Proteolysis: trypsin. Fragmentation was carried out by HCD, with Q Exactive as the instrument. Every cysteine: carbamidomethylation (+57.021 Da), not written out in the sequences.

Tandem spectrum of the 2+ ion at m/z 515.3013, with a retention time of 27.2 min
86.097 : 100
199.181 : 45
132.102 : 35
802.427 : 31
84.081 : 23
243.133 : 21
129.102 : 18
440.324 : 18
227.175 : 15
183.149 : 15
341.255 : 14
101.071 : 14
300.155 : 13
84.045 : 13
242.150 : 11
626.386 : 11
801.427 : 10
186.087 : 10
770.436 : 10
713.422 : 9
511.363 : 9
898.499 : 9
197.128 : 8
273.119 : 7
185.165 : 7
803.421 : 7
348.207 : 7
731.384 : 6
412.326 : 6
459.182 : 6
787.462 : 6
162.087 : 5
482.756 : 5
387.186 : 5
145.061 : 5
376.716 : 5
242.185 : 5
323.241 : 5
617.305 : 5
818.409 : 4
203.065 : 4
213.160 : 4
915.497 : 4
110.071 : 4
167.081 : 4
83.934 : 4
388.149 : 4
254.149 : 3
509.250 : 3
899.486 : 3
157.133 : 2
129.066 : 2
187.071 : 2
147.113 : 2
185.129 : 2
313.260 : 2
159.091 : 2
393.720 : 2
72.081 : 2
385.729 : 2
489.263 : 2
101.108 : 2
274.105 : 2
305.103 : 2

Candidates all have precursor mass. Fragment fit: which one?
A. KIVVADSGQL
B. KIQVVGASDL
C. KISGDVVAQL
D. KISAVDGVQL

Option A. The number of matched b and y ions is 10 for A, 3 for B, 5 for C and 5 for D.

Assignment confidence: 99%
Peak annotations:
m/z 132.102: y1
m/z 242.185: b2
m/z 341.255: b3
m/z 440.324: b4
m/z 511.363: b5
m/z 626.386: b6
m/z 713.422: b7
m/z 770.436: b8
m/z 385.729: b8 2+
m/z 898.499: b9
m/z 242.150: y2-H2O
m/z 243.133: y2-NH3
m/z 300.155: y3-NH3
m/z 387.186: y4-NH3
m/z 323.241: b3-H2O
m/z 348.207: b7-H2O 2+
m/z 376.716: b8-H2O 2+
m/z 101.108: a1
m/z 313.260: a3
m/z 412.326: a4
m/z 145.061: SG internal
m/z 185.165: IV-CO internal
m/z 186.087: GQ internal
m/z 187.071: AD internal
m/z 203.065: DS internal
m/z 213.160: IV internal
m/z 273.119: SGQ internal
m/z 274.105: ADS internal
m/z 388.149: DSGQ internal
m/z 72.081: Imm-V
m/z 84.045: Imm-Q-NH3
m/z 84.081: Imm-K-NH3
m/z 86.097: Imm-L/I
m/z 101.071: Imm-Q